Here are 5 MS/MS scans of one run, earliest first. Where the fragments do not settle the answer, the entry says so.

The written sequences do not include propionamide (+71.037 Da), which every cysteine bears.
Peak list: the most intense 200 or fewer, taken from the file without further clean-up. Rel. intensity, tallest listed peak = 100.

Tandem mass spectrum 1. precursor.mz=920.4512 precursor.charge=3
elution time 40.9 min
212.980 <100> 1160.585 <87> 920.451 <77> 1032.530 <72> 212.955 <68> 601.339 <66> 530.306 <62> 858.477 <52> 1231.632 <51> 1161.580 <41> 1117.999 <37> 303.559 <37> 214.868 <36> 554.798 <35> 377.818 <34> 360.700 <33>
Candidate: GHITAGSNQTM(+15.99)VVSGAAGACGSLAGQIGR as its M+1 isotope (weak)
Fragment ions:
530.306 y5
601.339 y6
858.477 y9
1032.530 y10
1160.585 y12
1231.632 y13
1161.580 y12 M+1

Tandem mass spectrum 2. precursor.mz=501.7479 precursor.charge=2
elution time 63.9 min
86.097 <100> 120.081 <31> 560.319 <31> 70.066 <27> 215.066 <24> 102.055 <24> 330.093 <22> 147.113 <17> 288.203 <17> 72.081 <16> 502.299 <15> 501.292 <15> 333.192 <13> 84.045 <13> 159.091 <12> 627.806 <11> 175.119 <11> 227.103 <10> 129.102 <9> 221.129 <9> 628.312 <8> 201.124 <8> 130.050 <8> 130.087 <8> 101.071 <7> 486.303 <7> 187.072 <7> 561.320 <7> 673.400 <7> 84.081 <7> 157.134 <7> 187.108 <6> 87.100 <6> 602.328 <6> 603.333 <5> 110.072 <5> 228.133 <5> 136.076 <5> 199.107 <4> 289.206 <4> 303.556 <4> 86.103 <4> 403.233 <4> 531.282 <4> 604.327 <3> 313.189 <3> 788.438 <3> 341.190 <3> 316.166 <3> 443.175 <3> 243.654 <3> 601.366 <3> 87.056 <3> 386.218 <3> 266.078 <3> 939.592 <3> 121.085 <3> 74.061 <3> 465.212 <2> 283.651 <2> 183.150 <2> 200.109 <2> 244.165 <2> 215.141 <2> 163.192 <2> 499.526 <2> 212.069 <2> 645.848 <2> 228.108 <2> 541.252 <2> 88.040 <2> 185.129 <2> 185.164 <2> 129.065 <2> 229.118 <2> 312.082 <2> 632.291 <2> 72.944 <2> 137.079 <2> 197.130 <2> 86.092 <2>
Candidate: (+27.99)-GEDIGGLWK (strong)
Modifications: formylation on the N-terminus | Explained intensity: 50%
Fragment ions:
147.113 y1
333.192 y2
560.319 y5
673.400 y6
215.066 b2
330.093 b3
443.175 b4
129.102 y1-H2O
130.087 y1-NH3
316.166 y2-NH3
312.082 b3-H2O
187.072 a2
201.124 int DI-CO
228.133 int IGG
229.118 int DI
84.045 immonium E-H2O
84.081 immonium K-NH3
86.097 immonium L/I
88.040 immonium D
102.055 immonium E
159.091 immonium W
87.100 immonium L/I M+1
561.320 y5 M+1

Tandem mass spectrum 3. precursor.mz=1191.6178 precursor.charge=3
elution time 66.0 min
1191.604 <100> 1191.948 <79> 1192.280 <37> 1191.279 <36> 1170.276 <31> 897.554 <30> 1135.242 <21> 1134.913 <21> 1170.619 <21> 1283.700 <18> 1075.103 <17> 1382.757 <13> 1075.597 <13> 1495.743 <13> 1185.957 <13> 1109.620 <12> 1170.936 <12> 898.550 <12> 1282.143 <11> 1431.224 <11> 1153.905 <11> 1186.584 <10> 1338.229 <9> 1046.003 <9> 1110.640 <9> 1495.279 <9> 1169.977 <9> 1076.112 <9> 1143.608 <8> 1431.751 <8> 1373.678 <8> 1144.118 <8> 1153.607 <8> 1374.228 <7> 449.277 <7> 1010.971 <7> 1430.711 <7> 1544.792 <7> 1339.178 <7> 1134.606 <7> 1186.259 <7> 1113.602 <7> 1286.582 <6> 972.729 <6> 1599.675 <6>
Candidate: IGPSEVENALM(+15.99)EHPAVVETAVVSSPDPIRGEVVK as its M+1 isotope (strong)
Modifications: oxidation on M11 | Explained intensity: 61%
Fragment ions:
897.554 y8
449.277 y8++
1109.620 y10
1283.700 y12
1382.757 y13
1075.103 y21++
1143.608 y22++
1338.229 y25++
1495.279 y28++
1544.792 y29++
1286.582 b12
1046.003 b20++
1134.606 y22-H2O++
1191.279 p+++
898.550 y8 M+1
1075.597 y21++ M+1
1144.118 y22++ M+1
1191.604 p+++ M+1
1191.948 p+++ M+2
1192.280 p+++ M+3

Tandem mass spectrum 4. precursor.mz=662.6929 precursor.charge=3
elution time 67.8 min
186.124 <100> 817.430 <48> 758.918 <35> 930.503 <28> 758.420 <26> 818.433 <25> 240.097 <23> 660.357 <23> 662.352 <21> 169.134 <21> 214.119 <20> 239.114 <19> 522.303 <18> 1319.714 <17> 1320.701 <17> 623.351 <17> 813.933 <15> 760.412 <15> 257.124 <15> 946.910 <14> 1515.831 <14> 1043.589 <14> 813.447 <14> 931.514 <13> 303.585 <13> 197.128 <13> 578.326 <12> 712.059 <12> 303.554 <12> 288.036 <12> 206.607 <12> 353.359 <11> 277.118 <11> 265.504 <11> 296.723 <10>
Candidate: NVQQPVFELLGHTYAIR as its M+1 isotope (very strong)
Modifications: none | Explained intensity: 72%
Fragment ions:
522.303 y4
623.351 y5
760.412 y6
817.430 y7
930.503 y8
1043.589 y9
1319.714 y11
660.357 y11++
1515.831 y13
758.420 y13++
214.119 b2
813.447 y14-H2O++
186.124 a2
169.134 int PV-CO
197.128 int PV
239.114 int HT
257.124 int QQ
277.118 int FE
758.918 y13++ M+1
818.433 y7 M+1
931.514 y8 M+1

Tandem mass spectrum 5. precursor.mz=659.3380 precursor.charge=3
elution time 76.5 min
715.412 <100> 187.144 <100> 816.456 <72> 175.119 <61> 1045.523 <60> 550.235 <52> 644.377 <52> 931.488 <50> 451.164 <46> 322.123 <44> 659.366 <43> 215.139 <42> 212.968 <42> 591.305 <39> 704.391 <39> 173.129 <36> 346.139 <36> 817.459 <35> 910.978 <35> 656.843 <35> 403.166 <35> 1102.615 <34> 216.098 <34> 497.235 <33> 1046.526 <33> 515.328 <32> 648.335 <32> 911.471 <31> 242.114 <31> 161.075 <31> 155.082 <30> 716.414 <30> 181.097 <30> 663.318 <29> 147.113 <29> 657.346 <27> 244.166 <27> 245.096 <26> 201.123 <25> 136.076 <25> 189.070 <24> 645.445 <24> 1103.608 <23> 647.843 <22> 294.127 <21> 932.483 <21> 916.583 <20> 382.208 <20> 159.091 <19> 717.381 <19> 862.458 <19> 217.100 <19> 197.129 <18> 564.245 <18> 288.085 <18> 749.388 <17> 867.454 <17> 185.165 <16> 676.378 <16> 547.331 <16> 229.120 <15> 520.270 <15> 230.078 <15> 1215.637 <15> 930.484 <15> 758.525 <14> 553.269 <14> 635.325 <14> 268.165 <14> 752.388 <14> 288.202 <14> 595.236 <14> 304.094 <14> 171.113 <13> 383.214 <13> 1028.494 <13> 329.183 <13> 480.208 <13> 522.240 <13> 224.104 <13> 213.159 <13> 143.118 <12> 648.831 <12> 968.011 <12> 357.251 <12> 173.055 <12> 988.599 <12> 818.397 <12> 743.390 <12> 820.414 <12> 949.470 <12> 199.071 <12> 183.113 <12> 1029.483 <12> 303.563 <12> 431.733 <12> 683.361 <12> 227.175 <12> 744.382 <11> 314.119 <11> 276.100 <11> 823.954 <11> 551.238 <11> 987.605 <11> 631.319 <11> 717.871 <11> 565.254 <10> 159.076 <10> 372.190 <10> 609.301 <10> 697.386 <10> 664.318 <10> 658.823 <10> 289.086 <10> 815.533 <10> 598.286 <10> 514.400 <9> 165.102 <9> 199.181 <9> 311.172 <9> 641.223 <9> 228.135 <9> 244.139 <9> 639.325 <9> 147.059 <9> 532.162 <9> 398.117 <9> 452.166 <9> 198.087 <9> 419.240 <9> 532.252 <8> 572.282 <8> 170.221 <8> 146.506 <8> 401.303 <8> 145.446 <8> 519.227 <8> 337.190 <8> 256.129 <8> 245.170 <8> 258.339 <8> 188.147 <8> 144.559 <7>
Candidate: FCEVIPGLNDTAENLLR as its M+1 isotope (very strong)
Modifications: only the fixed ones | Explained intensity: 39%
Fragment ions:
175.119 y1
288.202 y2
515.328 y4
644.377 y5
715.412 y6
816.456 y7
931.488 y8
1045.523 y9
1215.637 y11
656.843 y12++
322.123 b2
451.164 b3
550.235 b4
663.318 b5
930.484 b8
1028.494 y9-NH3
647.843 y12-H2O++
648.335 y12-NH3++
704.391 y13-H2O++
294.127 a2
522.240 a4
635.325 a5
268.165 int IPG
382.208 int PGLN
403.166 int CEV
497.235 int PGLND
598.286 int PGLNDT
452.166 b3 M+1
551.238 b4 M+1
648.831 y12-NH3++ M+1
657.346 y12++ M+1
664.318 b5 M+1
716.414 y6 M+1
817.459 y7 M+1
932.483 y8 M+1
1046.526 y9 M+1

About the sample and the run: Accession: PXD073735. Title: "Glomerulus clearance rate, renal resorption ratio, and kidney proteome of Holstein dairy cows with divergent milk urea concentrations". The sample derives from Bos taurus. The sample: strain: German Holstein; material: kidney cortex and medulla; medium: total mixed ration, 15% crude protein. The digesting enzyme was trypsin. MS instrument: Q Exactive HF.